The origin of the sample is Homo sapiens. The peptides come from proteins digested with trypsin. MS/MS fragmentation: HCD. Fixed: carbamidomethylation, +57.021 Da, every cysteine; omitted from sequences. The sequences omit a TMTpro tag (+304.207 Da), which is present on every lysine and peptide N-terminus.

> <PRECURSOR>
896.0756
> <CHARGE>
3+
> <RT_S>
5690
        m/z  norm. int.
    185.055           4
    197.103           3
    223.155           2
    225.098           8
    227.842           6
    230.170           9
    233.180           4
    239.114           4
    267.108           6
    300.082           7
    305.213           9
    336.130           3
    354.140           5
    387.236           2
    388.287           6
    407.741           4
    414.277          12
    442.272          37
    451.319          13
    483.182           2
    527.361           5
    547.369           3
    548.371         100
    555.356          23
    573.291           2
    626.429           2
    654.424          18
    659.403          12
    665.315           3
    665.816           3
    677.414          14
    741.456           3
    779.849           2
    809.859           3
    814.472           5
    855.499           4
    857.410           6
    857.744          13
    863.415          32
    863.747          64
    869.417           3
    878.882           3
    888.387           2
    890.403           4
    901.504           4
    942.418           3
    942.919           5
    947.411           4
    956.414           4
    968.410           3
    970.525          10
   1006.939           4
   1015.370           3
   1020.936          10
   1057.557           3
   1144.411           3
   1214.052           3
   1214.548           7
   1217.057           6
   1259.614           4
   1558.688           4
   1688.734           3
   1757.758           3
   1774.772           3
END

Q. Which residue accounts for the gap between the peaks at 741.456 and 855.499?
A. Gap: 114.043 | Match: asparagine (N) | Residue mass: 114.043

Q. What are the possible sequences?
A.
#1 HIVSNDSSDS[+79.9663]DDESHEPK: 0.98

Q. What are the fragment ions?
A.
| m/z | ion |
|---|---|
| 451.32 | y1 |
| 548.37 | y2 |
| 677.41 | y3 |
| 814.47 | y4 |
| 407.74 | y4²⁺ |
| 901.50 | y5 |
| 573.29 | y7²⁺ |
| 442.27 | b1 |
| 555.36 | b2 |
| 654.42 | b3 |
| 741.46 | b4 |
| 855.50 | b5 |
| 970.53 | b6 |
| 1057.56 | b7 |
| 1259.61 | b9 |
| 659.40 | y3-H2O |
| 665.32 | y9-H3PO4²⁺ |
| 809.86 | y12-H3PO4²⁺ |
| 1558.69 | b12-H3PO4 |
| 779.85 | b12-H3PO4²⁺ |
| 1774.77 | b14-H3PO4 |
| 956.41 | b15-H3PO4²⁺ |
| 1020.94 | b16-H3PO4²⁺ |
| 414.28 | a1 |
| 527.36 | a2 |
| 626.43 | a3 |
| 863.42 | precursor-H3PO4³⁺ |
| 890.40 | precursor-NH3³⁺ |
| 197.10 | int(SH-CO) |
| 225.10 | int(SH) |
| 239.11 | int(HE-CO) |
| 267.11 | int(HE) |
| 336.13 | int(ESH-H2O) |
| 354.14 | int(ESH) |
| 483.18 | int(ESHE) |
| 305.21 | tag ion |
| 665.82 | y9-H3PO4²⁺ iso1 |
| 863.75 | precursor-H3PO4³⁺ iso1 |

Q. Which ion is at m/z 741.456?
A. It is b4 at m/z 741.456: the first 4 residues (HIVS), charge 1+.